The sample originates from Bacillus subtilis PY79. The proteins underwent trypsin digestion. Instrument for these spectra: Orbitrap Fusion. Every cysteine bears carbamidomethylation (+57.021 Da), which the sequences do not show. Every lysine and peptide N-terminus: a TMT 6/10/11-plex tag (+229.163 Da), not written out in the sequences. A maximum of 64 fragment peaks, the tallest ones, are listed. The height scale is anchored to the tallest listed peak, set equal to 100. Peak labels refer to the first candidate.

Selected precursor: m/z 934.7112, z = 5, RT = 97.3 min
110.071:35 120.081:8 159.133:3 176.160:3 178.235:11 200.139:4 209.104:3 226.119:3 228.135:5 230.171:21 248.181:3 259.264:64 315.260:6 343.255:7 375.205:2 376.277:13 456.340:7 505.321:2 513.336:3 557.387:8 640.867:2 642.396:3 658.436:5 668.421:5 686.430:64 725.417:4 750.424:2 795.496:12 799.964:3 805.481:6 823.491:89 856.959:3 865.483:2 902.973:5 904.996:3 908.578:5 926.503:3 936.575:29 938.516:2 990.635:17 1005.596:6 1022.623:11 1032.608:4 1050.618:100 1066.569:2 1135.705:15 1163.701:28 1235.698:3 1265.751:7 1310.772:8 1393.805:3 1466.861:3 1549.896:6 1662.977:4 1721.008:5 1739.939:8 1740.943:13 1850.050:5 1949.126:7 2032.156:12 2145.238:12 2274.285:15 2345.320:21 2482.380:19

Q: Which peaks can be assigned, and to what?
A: 1050.618 [b7]; 823.491 [b5]; 686.430 [b4]; 110.071 [immonium H]; 936.575 [b6]; 1163.701 [b8]; 230.171 [intact tag]; 2345.320 [y14-64]; 2482.380 [y15-64]; 990.635 [y4]; 2274.285 [y13-64]; 1135.705 [a8]; 376.277 [y1]; 2145.238 [y12-64]; 795.496 [a5]; 2032.156 [y11-64]; 1022.623 [a7]; 557.387 [b3]; 1310.772 [b9]; 120.081 [immonium F]; 1949.126 [y10]; 456.340 [b2]; 343.255 [b1]; 315.260 [a1]; 805.481 [b5-18]; 1721.008 [y8]; 668.421 [b4-18]; 908.578 [a6]; 1850.050 [y9]; 228.135 [LN internal]; 658.436 [a4]; 725.417 [b11-17(2+)]; 200.139 [LN-28 internal]; 1032.608 [b7-18]; 1662.977 [b13-18]; 1466.861 [b11]; 209.104 [HA internal]; 375.205 [NIF internal]; 505.321 [y2]

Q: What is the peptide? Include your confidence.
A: ILTEHLNIFVGLTDEAQHAEIM(+15.99)VEKEEDQKEK
Probability: 99%

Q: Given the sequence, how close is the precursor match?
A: The calculated value is m/z 934.7099, and the resulting error is +1.4 ppm.

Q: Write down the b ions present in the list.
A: b1, b2, b3, b4, b5, b6, b7, b8, b9 and b11.

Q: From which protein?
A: DNA-directed RNA polymerase subunit alpha (rpoA, P20429), residues 216 to 247.